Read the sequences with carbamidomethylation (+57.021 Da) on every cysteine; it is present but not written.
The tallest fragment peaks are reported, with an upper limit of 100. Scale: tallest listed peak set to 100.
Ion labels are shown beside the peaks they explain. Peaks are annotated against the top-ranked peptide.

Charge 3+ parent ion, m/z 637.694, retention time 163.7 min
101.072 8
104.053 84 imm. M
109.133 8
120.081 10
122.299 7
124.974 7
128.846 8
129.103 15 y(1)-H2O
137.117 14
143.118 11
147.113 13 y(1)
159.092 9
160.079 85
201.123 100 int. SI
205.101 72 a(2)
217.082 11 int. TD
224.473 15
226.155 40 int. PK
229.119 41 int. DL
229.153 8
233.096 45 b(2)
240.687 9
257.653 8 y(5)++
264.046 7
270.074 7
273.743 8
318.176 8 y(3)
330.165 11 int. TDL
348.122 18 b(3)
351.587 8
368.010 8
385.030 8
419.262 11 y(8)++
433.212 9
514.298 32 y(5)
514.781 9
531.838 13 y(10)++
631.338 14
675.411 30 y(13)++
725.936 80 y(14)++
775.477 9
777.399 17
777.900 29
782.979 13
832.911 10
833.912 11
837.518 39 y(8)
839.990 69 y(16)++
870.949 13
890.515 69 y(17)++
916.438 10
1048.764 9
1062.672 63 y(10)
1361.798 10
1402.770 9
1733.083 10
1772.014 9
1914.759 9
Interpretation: MTDLTSSIPKPLLPVGNK
Confidence in the match: 99%
Theoretical neutral mass: 1910.0547 Da
Matched intensity: 66%
From protein: Translation initiation factor eIF2B subunit gamma (EIF2B3, Q9NR50)
Species: Homo sapiens
Measured neutral mass: 1910.060 Da
Residues whose order the peaks leave open: S6-I8, P9-K10, P11-L13, P14-V15, G16-N17

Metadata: The sample analysed here came from Homo sapiens. The sample: material: cells; strain: 143B.TK- and its rho0 derivative (mixed); method: SILAC labelling, Q Exactive; silac mix: rho0 cells versus parental 143B.TK- cells. Digested with trypsin. Dissociation method: HCD.